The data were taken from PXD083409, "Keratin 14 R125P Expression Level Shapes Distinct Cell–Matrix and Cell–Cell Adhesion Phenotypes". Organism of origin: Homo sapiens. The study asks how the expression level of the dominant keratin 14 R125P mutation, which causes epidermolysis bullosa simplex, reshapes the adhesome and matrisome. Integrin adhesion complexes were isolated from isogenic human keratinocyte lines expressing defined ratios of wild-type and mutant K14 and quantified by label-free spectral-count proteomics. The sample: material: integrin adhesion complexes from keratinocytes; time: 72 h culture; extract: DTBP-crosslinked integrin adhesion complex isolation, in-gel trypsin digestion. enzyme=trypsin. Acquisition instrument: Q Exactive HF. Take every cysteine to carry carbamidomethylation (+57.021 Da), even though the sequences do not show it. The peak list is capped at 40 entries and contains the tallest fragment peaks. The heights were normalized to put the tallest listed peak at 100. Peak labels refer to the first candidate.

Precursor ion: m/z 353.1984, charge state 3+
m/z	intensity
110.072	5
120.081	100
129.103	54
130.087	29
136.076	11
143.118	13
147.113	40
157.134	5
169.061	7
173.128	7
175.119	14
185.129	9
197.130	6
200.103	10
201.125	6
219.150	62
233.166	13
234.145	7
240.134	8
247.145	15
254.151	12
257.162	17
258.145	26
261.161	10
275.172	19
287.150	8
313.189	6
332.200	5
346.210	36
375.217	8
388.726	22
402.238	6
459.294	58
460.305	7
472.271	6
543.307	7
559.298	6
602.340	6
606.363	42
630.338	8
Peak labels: y1-H2O+ at 129.103, y4+ at 606.363, y1+ at 147.113, y1-NH3+ at 130.087, y7++ at 472.271, imm. H at 110.072
Peptide matches:
1. NLHSKW(diox)LK [0.35]
Measured neutral mass: 1056.573 Da